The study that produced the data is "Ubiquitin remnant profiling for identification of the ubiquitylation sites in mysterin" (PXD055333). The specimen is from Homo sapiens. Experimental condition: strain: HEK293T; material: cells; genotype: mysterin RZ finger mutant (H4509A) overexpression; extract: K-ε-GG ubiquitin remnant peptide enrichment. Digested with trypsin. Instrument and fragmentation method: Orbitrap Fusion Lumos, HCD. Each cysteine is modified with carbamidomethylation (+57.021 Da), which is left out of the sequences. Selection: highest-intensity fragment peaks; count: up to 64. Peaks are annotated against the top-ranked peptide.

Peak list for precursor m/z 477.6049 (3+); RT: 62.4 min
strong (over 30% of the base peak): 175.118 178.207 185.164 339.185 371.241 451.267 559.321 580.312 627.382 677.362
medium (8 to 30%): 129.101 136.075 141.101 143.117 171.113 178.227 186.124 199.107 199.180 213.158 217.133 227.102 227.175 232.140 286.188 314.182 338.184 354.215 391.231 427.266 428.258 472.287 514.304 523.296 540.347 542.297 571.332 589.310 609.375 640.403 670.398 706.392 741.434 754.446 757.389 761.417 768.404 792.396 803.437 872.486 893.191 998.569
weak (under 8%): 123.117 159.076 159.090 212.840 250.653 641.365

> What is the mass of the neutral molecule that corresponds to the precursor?
Neutral mass = 3 × (m/z − 1.00728) = 1429.793 Da.

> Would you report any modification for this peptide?
Yes. To be listed: a diglycine remnant of ubiquitin on K3.

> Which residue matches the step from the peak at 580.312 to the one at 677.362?
Gap: 97.050 | Match: proline (P) | Residue mass: 97.053

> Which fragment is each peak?
136.075 -> Y immonium, 175.118 -> y_1, 185.164 -> a_2, 213.158 -> b_2, 338.184 -> y_2, 339.185 -> y_5²⁺, 427.266 -> int(LK(+114.04)A), 451.267 -> y_3, 540.347 -> int(LK(+114.04)AL), 542.297 -> int(K(+114.04)ALD), 580.312 -> y_4, 677.362 -> y_5, 754.446 -> b_6, 792.396 -> y_6

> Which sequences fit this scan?
1. VLK(+114.04)ALDPEIYR: 99%

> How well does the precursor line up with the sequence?
The deviation from the calculated m/z of 477.6049 is 0.0 ppm.

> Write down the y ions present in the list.
y1, y2, y3, y4, y5 and y6.

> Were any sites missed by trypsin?
No site was missed.